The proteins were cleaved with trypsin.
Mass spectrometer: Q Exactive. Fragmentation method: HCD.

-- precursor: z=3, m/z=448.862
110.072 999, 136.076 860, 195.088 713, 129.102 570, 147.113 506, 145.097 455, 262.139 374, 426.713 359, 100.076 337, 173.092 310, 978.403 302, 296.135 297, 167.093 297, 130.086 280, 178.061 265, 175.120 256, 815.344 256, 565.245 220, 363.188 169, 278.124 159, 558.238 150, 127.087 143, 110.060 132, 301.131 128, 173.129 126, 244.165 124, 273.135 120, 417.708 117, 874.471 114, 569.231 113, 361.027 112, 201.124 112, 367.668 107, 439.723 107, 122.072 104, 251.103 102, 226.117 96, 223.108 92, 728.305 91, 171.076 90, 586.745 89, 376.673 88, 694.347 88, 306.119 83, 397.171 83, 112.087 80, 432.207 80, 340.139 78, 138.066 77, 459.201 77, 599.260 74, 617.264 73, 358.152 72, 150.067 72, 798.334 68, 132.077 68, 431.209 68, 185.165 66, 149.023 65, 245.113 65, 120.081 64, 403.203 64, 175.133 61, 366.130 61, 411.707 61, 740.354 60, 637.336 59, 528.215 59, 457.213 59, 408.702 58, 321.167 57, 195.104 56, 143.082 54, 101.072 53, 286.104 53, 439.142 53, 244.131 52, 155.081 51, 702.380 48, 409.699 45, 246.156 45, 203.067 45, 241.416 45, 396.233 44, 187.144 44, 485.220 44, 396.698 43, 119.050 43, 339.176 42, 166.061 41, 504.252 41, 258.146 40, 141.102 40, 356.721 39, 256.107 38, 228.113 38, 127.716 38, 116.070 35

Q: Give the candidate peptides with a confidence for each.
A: ATGHYSYDSTDK
How sure: almost certain
Lower-ranked matches: none found

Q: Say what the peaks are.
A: 147.113 -> y1 +K, 262.139 -> y2 +D, 363.188 -> y3 +T, 565.245 -> y5 +DS, 728.305 -> y6 +Y, 815.344 -> y7 +S, 978.403 -> y8 +Y, 558.238 -> y9++ +H, 586.745 -> y10++ +G, 173.092 -> b2 +AT, 617.264 -> b6, 129.102 -> y1-H2O, 130.086 -> y1-NH3, 244.131 -> y2-H2O, 245.113 -> y2-NH3, 432.207 -> y4-H2O, 155.081 -> b2-H2O, 599.260 -> b6-H2O, 145.097 -> a2, 278.124 -> int TGH-H2O, 296.135 -> int TGH, 358.152 -> int GHY, 366.130 -> int SYD, 459.201 -> int TGHY, 110.072 -> imm H, 136.076 -> imm Y

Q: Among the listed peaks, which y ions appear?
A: y1, y2, y3, y5, y6, y7, y8, y9 and y10.

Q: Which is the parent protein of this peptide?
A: Ependymin-2 (epd2, P28772), residues 50 to 61; the same sequence is also encoded elsewhere (other genes: 2).

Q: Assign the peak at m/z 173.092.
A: The peak at m/z 173.092 is b2: the first 2 residues (AT), charge 1+.